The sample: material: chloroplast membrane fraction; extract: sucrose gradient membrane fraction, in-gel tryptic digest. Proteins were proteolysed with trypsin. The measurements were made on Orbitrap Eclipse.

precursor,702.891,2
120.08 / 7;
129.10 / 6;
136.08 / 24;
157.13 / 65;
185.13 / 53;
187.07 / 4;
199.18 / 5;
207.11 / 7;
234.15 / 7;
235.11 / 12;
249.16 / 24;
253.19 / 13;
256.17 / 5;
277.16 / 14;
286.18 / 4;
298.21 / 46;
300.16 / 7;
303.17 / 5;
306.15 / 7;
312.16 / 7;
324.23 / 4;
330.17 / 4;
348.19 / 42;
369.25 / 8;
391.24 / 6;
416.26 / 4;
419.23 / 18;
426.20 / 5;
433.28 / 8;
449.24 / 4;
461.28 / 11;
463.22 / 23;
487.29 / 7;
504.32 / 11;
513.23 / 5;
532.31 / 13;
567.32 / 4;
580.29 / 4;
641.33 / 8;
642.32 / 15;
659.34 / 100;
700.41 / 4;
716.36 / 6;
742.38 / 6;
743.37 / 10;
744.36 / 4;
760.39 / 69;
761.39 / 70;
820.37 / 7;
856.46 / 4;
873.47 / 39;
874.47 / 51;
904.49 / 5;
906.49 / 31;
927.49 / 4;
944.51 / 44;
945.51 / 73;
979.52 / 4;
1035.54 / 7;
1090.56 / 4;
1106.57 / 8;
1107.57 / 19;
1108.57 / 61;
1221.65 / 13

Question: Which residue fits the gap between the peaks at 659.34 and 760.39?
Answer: Spacing 101.05 -> threonine (T), residue mass 101.05.

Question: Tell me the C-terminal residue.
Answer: That is lysine (K).

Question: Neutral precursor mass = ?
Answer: Evaluating 2 × (m/z − 1.00728) gives 1403.767 Da.

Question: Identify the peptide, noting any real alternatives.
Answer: ALLYAITPVDNSK [very strong, 99%]

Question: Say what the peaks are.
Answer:
234.15 y2
348.19 y3
463.22 y4
659.34 y6
330.17 y6(2+)
760.39 y7
873.47 y8
944.51 y9
1107.57 y10
185.13 b2
298.21 b3
461.28 b4
532.31 b5
129.10 y1-18
641.33 y6-18
642.32 y6-17
742.38 y7-18
157.13 a2
433.28 a4
504.32 a5
207.11 int YA-28
235.11 int YA
249.16 int LY-28
277.16 int LY
286.18 int AIT
312.16 int PVD
426.20 int PVDN
449.24 int YAIT
513.23 int PVDNS
136.08 imm(Y)

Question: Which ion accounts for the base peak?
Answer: The m/z 659.34 peak is y6, meaning the last 6 residues (PVDNSK), charge 1+.

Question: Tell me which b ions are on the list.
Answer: b2, b3, b4 and b5.